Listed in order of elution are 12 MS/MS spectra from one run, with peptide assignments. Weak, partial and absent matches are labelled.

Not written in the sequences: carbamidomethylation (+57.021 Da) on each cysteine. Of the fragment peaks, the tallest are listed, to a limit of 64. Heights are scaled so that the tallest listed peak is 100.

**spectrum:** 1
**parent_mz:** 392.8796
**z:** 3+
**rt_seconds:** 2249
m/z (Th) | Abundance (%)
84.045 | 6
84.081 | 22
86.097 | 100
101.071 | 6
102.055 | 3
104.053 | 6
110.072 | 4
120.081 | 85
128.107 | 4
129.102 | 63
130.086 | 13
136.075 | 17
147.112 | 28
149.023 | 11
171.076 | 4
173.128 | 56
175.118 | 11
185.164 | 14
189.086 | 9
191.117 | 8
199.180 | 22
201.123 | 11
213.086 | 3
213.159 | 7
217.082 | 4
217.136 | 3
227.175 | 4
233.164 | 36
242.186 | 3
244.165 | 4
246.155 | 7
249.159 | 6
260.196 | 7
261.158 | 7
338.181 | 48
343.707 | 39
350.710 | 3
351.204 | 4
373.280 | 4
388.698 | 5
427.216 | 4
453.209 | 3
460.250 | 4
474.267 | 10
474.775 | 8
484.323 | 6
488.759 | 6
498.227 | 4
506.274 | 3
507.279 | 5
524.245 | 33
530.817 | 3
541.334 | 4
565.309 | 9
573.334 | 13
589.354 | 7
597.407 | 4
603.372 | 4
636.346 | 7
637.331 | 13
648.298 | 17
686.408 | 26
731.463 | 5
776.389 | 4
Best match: TVSLKPDW(ox)SK
Match probability: 0.35
Assigned peaks: imm(L/I) 86.10, y1-H2O 129.10, a2 173.13, y1 147.11, imm(K-NH3) 84.08, y5 648.30, y1-NH3 130.09, b2 201.12, y8^2 488.76, y6^2 388.70, y6 776.39

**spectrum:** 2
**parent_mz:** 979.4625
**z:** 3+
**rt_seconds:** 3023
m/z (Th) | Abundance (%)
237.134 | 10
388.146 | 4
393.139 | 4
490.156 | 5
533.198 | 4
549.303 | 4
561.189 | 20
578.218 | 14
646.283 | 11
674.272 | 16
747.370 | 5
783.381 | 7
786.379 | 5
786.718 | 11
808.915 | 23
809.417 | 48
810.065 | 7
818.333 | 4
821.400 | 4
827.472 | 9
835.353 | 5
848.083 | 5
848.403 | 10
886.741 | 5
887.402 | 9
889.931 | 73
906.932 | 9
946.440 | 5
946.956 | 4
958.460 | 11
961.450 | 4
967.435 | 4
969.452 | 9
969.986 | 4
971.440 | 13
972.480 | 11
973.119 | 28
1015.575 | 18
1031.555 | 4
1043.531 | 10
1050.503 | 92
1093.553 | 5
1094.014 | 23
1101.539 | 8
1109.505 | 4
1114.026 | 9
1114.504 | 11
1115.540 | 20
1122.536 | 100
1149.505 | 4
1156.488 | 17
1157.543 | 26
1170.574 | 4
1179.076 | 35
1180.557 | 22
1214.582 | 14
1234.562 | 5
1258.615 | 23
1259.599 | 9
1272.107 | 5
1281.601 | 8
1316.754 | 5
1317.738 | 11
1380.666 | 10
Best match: GGYDNALGSPSHPGMMGGPMPVRGPGQGPR isolated at M+2
Match probability: 0.90
Backbone bonds with an ion: 9 of 29
Assigned peaks: y23^2 1122.54, y21^2 1050.50, y18^2 889.93, y24^2 1179.08, prec-NH3^3 973.12, y22^2 1094.01, b6-NH3 561.19, b12 1156.49, b7-NH3 674.27, b6 578.22, y25^2 1214.58, y19^2 958.46, y23-NH3^2 1114.03, b5-NH3 490.16, b9 835.35, y15^2 747.37, y24-NH3^2 1170.57, b9-NH3 818.33, b4 393.14

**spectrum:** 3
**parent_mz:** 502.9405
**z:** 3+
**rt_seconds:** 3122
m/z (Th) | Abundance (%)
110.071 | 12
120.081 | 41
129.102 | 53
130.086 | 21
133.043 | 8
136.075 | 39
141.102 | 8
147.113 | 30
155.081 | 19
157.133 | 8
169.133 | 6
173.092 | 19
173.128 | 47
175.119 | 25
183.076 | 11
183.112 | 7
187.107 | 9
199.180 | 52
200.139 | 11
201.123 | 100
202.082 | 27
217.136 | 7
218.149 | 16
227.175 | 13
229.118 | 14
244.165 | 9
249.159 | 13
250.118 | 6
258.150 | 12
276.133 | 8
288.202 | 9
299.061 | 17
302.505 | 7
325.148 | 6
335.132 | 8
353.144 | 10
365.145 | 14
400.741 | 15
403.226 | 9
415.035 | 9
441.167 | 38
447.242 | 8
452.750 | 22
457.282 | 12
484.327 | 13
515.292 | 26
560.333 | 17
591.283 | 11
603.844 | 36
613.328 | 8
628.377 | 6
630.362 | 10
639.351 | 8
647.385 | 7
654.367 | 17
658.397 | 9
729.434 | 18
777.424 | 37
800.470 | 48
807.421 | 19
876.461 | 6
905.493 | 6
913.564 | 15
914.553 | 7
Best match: DLSNYIAANQIKR isolated at M+1
Match probability: 0.98
Backbone bonds with an ion: 6 of 12
Taxon: Nasonia vitripennis
Assigned peaks: a2 201.12, y7 800.47, imm(Y) 136.08, y1 175.12, y6 729.43, y8 913.56, y7^2 400.74, b2 229.12, internal SNY 365.15, y8^2 457.28, y3-NH3^2 200.14, y5 658.40, y11^2 639.35

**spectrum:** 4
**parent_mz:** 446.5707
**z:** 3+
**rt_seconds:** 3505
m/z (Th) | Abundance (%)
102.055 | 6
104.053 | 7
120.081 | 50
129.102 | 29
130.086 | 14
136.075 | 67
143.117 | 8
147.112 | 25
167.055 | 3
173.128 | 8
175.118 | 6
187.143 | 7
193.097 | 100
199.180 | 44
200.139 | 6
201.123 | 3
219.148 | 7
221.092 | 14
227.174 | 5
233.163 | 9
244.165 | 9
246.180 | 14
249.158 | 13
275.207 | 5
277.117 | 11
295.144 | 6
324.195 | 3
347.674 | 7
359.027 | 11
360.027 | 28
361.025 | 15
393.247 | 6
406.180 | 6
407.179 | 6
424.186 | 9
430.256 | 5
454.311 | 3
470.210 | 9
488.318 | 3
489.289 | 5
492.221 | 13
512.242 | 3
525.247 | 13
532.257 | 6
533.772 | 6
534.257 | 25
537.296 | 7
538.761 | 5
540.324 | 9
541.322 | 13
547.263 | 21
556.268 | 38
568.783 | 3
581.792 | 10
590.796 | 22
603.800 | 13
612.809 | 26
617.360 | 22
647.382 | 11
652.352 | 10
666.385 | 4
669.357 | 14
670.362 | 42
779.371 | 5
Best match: none found

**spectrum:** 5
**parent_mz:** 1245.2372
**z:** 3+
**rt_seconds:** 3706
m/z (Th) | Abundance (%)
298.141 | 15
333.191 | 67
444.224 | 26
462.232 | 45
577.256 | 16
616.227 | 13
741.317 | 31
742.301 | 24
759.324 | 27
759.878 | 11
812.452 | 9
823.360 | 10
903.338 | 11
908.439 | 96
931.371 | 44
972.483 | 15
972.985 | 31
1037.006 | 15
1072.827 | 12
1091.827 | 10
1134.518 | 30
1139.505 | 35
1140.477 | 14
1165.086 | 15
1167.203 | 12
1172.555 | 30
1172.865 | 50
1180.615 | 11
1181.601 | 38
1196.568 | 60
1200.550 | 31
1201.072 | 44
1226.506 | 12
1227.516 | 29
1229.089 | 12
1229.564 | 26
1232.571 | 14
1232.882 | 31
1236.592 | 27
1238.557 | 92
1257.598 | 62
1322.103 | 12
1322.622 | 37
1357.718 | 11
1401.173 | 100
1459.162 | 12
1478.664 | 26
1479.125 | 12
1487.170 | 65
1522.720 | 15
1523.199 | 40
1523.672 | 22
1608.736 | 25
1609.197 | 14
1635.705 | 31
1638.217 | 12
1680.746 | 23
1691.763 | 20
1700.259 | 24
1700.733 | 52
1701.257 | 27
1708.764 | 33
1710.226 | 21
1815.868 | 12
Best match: ESVGSGGNAGDGTEGGPTEEKPAEEEARELTLDEWK isolated at M+2
Match probability: 0.90
Backbone bonds with an ion: 13 of 35
Assigned peaks: y15^2 908.44, prec-H2O^3 1238.56, y2 333.19, y27^2 1487.17, y22^2 1257.60, y3 462.23, b11 931.37, y33^3 1139.51, y33^2 1708.76, b33^2 1635.71, y16^2 M+1 972.99, b9-H2O 741.32, b26-H2O^2 1227.52, b9 759.32, y3-H2O 444.22, y27-NH3^2 1478.66, b34^2 1700.26, b9-NH3 742.30, y4 577.26, b3-H2O 298.14, y16^2 972.48, y17^2 1037.01, y21^2 1229.09, y23^2 1322.10, y15 1815.87, y12^2 759.88

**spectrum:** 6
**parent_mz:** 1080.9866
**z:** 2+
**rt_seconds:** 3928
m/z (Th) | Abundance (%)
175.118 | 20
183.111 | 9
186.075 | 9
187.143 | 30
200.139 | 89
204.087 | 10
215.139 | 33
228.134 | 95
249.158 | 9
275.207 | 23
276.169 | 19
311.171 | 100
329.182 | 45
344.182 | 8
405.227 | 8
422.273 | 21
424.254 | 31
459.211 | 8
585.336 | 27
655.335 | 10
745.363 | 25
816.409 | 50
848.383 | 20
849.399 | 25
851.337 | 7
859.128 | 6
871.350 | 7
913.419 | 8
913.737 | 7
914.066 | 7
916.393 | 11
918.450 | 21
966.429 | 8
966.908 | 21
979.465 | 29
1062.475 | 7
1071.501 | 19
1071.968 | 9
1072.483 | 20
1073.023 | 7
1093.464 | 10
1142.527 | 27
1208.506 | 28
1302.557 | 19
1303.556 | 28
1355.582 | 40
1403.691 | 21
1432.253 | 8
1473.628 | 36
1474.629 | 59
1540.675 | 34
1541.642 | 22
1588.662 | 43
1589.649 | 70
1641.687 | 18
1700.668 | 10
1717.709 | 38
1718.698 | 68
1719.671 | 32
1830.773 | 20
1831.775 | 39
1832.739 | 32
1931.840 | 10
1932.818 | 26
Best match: NLTLEDGNCYYACYFKK isolated at M+2
Match probability: 0.80
Next best: NLTLEDGN(deam)CYYACYFKK isolated at M+1 (0.20)
Either deamidation, or the instrument picked a heavier isotope.
Taxon: Nasonia vitripennis
Assigned peaks, assuming the first: b3-H2O 311.17, b2 228.13, a2 200.14, y13 M+1 1718.70, y11 M+1 1474.63, y6 816.41, b3 329.18, y12 1588.66, y14 M+1 1831.78, y13 1717.71, y11 1473.63, internal LT 215.14, b14-H2O 1719.67, b4-H2O 424.25, internal LT-CO 187.14, y7 979.47, y9 M+1 1303.56, y4 585.34, y8 1142.53, y5 745.36, y2 275.21, y3 422.27, y14 1830.77, y9 1302.56, internal FK 276.17, y15 1931.84, y13-NH3 1700.67, internal TLED 459.21, y15^2 966.43, internal TLE 344.18

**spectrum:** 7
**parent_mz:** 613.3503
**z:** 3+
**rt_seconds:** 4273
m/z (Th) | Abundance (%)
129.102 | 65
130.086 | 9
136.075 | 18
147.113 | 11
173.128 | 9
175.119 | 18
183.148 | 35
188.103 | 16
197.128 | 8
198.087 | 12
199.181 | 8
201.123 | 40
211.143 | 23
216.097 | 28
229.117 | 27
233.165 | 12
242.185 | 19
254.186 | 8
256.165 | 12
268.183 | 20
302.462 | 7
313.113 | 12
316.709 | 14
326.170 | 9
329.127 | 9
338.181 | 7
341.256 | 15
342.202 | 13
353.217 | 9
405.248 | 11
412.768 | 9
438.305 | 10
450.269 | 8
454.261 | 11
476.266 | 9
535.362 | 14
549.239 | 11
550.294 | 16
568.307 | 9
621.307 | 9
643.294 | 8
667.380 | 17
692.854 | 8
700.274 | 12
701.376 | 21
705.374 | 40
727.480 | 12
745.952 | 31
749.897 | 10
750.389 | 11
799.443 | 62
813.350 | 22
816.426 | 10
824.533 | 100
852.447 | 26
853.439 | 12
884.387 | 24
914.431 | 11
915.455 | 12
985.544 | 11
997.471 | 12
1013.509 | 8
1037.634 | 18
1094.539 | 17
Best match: NTMPIDKNVPINLVLR isolated at M+1
Match probability: 0.90
Backbone bonds with an ion: 7 of 15
Assigned peaks: y7 824.53, y13^2 745.95, b2 216.10, y9 1037.63, y1 175.12, internal PIDKNV 667.38, a2 188.10, b2-H2O 198.09, y6 727.48, b8 914.43, internal PIDKN 568.31, y7^2 412.77, internal PID 326.17, b3-H2O 329.13, b9 1013.51

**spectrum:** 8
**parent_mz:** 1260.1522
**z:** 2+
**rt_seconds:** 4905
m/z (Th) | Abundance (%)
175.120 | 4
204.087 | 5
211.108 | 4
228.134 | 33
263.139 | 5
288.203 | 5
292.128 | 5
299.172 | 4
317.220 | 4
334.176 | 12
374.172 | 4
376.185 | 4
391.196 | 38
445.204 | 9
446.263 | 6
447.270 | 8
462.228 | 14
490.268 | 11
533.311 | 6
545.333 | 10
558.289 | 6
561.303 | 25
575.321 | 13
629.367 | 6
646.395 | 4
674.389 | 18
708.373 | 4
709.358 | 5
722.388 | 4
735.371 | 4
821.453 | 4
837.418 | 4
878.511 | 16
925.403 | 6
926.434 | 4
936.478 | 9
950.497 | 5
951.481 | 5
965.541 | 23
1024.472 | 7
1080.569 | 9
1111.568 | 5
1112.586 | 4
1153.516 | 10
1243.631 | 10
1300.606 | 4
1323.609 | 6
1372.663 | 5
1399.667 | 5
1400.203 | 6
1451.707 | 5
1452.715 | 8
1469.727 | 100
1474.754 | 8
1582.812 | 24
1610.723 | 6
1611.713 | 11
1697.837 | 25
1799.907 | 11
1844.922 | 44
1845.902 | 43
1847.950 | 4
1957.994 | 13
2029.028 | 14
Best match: VQYVAIFDLPEYDSPHVVEGLK isolated at M+1
Match probability: 0.99
Backbone bonds with an ion: 16 of 21
Taxon: Nasonia vitripennis
Assigned peaks: y13 1469.73, y16 1844.92, b3 391.20, b2 228.13, y15 1697.84, b5 561.30, y14 1582.81, y9 965.54, b6 674.39, y8 878.51, y18 2029.03, y17 1957.99, internal YVA 334.18, b4 490.27, y11 1243.63, y5 545.33, y10 1080.57, b8 936.48, y13-NH3 1452.72, y4 446.26, a5 533.31, y13-H2O 1451.71, y12 1372.66, internal YV 263.14, internal QY 292.13, b3-NH3 374.17, internal IFD 376.19, y3 317.22, b2-NH3 211.11, b7 821.45, a6 646.40, y13^2 735.37

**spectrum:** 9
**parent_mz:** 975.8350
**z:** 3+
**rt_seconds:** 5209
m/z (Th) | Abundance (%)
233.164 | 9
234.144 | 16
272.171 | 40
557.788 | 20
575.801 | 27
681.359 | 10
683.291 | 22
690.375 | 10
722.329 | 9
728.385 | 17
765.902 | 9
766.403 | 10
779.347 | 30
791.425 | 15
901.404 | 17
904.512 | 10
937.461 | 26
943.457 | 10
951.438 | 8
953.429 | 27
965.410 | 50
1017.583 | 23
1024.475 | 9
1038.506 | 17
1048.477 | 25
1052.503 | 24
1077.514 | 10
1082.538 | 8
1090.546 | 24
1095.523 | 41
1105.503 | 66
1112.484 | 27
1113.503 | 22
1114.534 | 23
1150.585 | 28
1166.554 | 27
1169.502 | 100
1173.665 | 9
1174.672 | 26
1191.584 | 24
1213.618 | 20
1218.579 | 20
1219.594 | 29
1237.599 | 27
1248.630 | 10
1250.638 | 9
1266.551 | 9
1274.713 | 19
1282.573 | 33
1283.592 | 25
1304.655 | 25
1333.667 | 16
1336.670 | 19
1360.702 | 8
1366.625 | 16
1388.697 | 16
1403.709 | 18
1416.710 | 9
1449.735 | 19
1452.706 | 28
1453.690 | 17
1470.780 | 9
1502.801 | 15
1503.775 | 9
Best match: TELKQQGITDVFIGLIGFGEGM(ox)TW(ox)PR
Match probability: 0.75
Assigned peaks: y10 1169.50, y10-CH4SO 1105.50, y8 965.41, y2 272.17, y11 1282.57, y6 779.35, y13 1452.71, y9 1112.48, y9-CH4SO 1048.48, y20-H2O^2 1090.55, y22-H2O^2 1218.58, b10^2 557.79, b11 1213.62, y25-H2O^2 1403.71, b6 728.39, y13-CH4SO 1388.70, b14^2 M+1 766.40, y5 722.33, b14^2 765.90, b12 1360.70

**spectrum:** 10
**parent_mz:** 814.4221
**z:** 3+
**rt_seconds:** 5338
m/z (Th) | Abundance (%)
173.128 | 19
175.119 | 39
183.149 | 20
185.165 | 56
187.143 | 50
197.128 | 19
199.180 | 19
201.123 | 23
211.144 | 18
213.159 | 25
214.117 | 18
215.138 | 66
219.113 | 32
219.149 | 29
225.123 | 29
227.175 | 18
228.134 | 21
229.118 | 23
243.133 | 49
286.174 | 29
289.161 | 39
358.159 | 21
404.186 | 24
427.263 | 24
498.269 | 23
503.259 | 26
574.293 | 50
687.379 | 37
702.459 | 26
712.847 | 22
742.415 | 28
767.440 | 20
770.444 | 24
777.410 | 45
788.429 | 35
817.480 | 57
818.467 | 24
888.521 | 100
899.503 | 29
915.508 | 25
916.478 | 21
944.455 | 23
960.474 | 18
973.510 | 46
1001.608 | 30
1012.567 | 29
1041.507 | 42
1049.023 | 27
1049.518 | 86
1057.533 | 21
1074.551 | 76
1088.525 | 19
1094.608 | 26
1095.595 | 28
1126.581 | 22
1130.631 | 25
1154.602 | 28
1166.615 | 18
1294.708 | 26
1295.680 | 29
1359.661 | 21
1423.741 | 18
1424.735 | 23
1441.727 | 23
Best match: TIAFLASEDASFITGQTLAVDGGR isolated at M+1
Match probability: 0.99
Backbone bonds with an ion: 12 of 23
Taxon: Nasonia vitripennis
Assigned peaks: y11 1074.55, b2 215.14, y6 574.29, a2 187.14, y10 973.51, y1 175.12, y3 289.16, y7 687.38, y8 788.43, b3 286.17, y5 503.26, y4 404.19, y9 916.48, y11-NH3 1057.53, b11-H2O 1088.53, b2-H2O 197.13

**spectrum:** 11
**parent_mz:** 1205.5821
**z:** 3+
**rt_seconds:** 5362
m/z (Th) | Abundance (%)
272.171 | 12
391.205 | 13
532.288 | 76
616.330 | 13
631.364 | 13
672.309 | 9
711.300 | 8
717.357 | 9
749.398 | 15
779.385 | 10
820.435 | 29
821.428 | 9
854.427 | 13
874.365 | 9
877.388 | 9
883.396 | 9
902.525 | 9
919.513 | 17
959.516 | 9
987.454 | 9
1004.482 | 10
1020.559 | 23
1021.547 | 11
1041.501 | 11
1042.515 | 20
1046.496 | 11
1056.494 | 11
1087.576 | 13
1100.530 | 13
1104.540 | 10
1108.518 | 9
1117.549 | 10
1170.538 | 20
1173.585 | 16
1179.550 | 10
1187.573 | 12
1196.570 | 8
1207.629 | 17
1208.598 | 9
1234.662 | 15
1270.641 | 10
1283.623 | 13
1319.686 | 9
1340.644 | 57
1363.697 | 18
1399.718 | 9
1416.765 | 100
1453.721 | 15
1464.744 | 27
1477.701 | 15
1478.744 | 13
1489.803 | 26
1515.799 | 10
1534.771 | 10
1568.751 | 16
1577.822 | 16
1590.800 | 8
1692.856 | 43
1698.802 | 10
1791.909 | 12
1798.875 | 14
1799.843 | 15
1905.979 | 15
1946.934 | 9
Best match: EN(deam)LANDAYLLSQMDNDQYVPIWTVANFNQVK
Match probability: 0.25
Next best: ENLAN(deam)DAYLLSQMDNDQYVPIWTVANFNQVK (0.20); ENLANDAYLLSQMDNDQYVPIWTVANFNQVK isolated at M+1 (0.15)
Either deamidation, or the instrument picked a heavier isotope.
Assigned peaks, assuming the first: y12 1416.77, y7 820.44, y9 1020.56, y8 919.51, y6 749.40, b10-H2O 1100.53, b11-H2O 1187.57, b9-H2O 987.45, b8-H2O 874.37, y12-NH3 1399.72, y11 1319.69, y20-H2O^2 1196.57, b7-H2O 711.30

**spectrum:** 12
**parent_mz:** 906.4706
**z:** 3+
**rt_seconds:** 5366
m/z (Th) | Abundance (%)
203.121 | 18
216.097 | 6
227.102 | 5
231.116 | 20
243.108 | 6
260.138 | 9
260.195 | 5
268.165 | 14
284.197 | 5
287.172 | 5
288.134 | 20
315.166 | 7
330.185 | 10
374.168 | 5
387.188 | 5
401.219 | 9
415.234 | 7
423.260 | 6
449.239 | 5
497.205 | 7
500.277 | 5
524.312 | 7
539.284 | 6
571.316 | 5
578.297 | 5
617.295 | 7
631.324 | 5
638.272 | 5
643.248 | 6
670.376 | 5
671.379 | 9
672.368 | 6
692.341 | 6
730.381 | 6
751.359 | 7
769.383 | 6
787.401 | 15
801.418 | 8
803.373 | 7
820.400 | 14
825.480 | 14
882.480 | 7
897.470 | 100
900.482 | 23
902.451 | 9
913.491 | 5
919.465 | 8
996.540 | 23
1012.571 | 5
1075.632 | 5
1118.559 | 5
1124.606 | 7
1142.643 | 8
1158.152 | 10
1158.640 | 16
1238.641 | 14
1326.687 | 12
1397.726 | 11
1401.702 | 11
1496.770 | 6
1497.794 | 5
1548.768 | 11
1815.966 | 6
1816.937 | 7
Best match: MVVATDLGIPAVFYNQVPEFTYLK isolated at M+2
Match probability: 0.99
Backbone bonds with an ion: 17 of 23
Assigned peaks: y7 897.47, b9 900.48, y8 996.54, b2 231.12, a2 203.12, b8 787.40, internal GIP 268.17, y10 1238.64, y11 1401.70, y12 1548.77, b3 330.19, y5 671.38, b4 401.22, y9 1124.61, b9-H2O 882.48, internal PAVF 415.23, y4 524.31, b6 617.30, b8-H2O 769.38, internal NQ 243.11, y3 423.26, internal PAVFYN 692.34, b7 730.38, y7^2 449.24, internal PEF 374.17, internal VATD 387.19, y2 260.20, internal LGI 284.20, internal PAVFY 578.30, internal PE 227.10

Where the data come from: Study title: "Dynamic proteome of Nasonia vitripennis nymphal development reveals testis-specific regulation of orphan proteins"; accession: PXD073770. Species sampled: Nasonia vitripennis. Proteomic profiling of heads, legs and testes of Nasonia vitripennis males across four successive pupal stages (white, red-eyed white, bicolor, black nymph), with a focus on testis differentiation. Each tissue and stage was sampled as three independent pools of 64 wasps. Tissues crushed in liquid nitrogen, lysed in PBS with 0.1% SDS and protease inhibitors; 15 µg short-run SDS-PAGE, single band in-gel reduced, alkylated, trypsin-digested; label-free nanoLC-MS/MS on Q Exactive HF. Protease: trypsin. Acquisition was done on Q Exactive HF.